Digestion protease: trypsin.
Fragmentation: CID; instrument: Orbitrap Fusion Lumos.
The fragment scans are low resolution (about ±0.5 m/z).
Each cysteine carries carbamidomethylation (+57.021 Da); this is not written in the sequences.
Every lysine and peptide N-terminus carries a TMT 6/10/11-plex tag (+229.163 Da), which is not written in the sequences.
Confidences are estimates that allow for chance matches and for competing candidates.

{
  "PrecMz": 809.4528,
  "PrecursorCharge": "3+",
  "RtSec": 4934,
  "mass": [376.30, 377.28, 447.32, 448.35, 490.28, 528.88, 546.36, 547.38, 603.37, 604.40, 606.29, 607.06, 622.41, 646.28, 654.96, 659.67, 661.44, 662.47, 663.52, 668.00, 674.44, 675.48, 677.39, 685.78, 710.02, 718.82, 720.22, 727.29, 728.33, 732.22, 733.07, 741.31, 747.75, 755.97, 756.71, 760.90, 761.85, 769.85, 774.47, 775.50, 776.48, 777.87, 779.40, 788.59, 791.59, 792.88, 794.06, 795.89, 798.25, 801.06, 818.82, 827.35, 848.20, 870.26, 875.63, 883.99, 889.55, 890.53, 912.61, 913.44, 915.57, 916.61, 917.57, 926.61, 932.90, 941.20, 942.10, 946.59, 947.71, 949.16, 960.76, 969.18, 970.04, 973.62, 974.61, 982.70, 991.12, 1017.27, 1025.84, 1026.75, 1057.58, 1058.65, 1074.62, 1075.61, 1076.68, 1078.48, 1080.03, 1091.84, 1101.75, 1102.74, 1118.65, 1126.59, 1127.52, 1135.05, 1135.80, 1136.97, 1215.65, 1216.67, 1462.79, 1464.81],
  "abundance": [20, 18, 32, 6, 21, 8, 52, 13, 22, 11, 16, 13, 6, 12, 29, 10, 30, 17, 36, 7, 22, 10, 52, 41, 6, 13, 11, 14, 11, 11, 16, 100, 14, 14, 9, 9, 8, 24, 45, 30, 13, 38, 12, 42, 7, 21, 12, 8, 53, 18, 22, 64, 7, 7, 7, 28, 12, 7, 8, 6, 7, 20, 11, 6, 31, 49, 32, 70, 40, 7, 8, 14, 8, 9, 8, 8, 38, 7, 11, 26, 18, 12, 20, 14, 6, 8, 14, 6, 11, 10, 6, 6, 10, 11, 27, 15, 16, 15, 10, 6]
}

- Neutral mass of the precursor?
  It is 2425.337 Da, since (m/z − 1.00728) × 3 gives that value.

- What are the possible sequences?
  FIIAEIGQNHQGDLDVAK (0.99)

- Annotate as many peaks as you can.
  376.30,y1
447.32,y2
546.36,y3
661.44,y4
774.47,y5
889.55,y6
946.59,y7
1074.62,y8
606.29,y9^2
663.52,y10^2
727.29,y11^2
755.97,y12^2
912.61,y15^2
969.18,y16^2
490.28,b2
603.37,b3
674.44,b4
916.61,b6
973.62,b7
1101.75,b8
1215.65,b9
741.31,b11^2
827.35,b13^2
941.20,b15^2
1057.58,y8-17
668.00,b10-18^2
1462.79,b11-18
1025.84,y17^2 or b17^2
448.35,y2+i
547.38,y3+i
604.40,b3+i
662.47,y4+i
675.48,b4+i
890.53,y6+i
917.57,b6+i
947.71,y7+i
1058.65,y8-17+i
1075.61,y8+i
1102.74,b8+i
1216.67,b9+i